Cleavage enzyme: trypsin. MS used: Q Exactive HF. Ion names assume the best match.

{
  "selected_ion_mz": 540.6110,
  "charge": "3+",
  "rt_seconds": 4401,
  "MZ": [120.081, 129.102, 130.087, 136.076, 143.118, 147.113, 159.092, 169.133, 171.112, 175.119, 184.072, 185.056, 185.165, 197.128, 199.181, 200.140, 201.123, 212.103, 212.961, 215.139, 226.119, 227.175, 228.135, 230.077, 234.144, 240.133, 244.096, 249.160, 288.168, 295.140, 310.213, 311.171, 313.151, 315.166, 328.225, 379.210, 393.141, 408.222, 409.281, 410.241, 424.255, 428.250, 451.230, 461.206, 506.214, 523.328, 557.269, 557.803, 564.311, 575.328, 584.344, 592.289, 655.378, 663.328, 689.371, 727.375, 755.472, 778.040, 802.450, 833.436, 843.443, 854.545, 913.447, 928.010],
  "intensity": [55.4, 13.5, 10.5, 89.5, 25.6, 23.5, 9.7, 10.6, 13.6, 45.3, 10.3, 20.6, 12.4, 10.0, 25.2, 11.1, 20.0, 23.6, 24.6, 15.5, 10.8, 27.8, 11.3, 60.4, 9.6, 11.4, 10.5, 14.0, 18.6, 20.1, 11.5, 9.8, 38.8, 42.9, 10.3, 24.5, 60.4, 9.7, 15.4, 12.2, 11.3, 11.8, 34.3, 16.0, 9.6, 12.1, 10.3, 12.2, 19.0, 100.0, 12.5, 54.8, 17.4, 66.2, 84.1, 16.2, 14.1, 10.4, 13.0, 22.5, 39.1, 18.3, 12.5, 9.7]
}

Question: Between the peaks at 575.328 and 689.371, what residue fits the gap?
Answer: Peak-to-peak difference 114.043; matches asparagine (N), residue mass 114.043.

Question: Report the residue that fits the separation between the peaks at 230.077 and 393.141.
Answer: Taking the difference yields 163.064, in agreement with tyrosine (Y), residue mass 163.063.

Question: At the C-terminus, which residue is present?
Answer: R (arginine).

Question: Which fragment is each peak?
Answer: {"175.12": "y1+", "379.21": "y3+", "575.33": "y5+", "288.17": "y5++", "689.37": "y6+", "802.45": "y7+", "557.80": "y10++", "230.08": "b2+", "393.14": "b3+", "913.45": "b8-H2O+", "295.14": "internal PNT-H2O", "311.17": "internal NPV", "313.15": "internal PNT", "424.26": "internal LNPV", "120.08": "imm F", "136.08": "imm Y"}

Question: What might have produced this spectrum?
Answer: DNYIPNTLNPVFGR
Est. probability: 99%

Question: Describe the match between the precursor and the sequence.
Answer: The calculated m/z equals 540.6107; accordingly, the error equals +0.5 ppm.

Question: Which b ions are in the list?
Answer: b2 and b3.

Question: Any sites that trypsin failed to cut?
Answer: No.